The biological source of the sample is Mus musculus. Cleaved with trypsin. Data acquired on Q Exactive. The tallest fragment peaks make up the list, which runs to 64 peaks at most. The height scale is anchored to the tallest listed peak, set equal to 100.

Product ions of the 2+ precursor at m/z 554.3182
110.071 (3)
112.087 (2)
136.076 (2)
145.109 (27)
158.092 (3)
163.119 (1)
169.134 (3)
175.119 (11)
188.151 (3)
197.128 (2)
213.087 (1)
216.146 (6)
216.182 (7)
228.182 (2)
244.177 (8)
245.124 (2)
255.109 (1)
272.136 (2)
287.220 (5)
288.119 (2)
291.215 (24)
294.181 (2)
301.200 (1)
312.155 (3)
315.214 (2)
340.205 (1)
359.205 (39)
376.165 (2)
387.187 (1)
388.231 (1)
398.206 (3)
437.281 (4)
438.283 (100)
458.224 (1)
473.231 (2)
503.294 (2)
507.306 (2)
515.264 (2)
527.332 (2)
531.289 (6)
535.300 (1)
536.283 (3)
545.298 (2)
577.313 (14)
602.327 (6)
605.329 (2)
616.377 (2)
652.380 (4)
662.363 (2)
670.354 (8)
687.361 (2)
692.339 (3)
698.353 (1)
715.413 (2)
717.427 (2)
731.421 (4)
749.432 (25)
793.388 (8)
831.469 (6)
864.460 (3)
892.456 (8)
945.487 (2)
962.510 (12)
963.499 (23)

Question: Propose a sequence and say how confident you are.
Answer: (+144.10)-VDPVN(+0.98)FK(+144.10) (confident, 98%)

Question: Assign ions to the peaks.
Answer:
145.11	cleaved tag
169.13	int. PV-CO
197.13	int. PV
213.09	int. DP
216.18	a1
244.18	b1
291.22	y1
312.16	int. DPV
359.21	b2
438.28	y2
535.30	y3-H2O
536.28	y3-NH3
652.38	y4
670.35	b5
749.43	y5
864.46	y6

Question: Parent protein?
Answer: Hemoglobin subunit zeta (Hbz, P06467), residues 94 to 100; number of other genes with the same peptide: 10.